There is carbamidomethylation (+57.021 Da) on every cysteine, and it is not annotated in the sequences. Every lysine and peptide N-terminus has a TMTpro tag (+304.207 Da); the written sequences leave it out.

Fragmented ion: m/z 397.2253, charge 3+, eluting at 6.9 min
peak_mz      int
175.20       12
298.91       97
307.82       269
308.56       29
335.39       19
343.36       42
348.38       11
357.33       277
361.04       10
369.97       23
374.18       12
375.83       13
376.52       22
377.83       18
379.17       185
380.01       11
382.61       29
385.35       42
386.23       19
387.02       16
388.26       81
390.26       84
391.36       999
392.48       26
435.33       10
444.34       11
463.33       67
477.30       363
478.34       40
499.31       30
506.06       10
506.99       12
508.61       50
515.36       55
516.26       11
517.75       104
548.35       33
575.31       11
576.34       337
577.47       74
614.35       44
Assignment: TGIHSSQR
Reliability: 99%
Mods: only the fixed ones
Formula: C43[13C]7H85N15[15N]2O16
Error: +0.4 ppm
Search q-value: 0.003
Protein match: Histone-lysine N-methyltransferase 2A (KMT2A, Q03164)
Location: 3463-3470
Organism: Homo sapiens
Order taken from the database: T1-G2, S6-R8
Fragment matches:
- 298.91: y5-H2O++
- 307.82: y5++
- 357.33: b4++
- 390.26: y3
- 391.36: p-H2O+++
- 463.33: b2
- 477.30: y4
- 478.34: y4 13C
- 499.31: b7-H2O++
- 548.35: a3
- 576.34: b3
- 577.47: b3 13C
- 614.35: y5

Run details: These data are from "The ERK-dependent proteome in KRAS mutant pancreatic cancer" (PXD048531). Sampled organism(s): Homo sapiens. Experimental condition: material: cultured cells; health: pancreatic ductal adenocarcinoma (KRAS mutant); extract: total peptides (global proteome); multiplexed conditions: SCH772984 1 uM vs vehicle (DMSO), 1 h and 24 h; fraction: 16. The peptides come from proteins digested with trypsin. The mass spectrometer used was Orbitrap Fusion Lumos, with CID as the fragmentation method. MS2 resolution: low (0.5 m/z tolerance).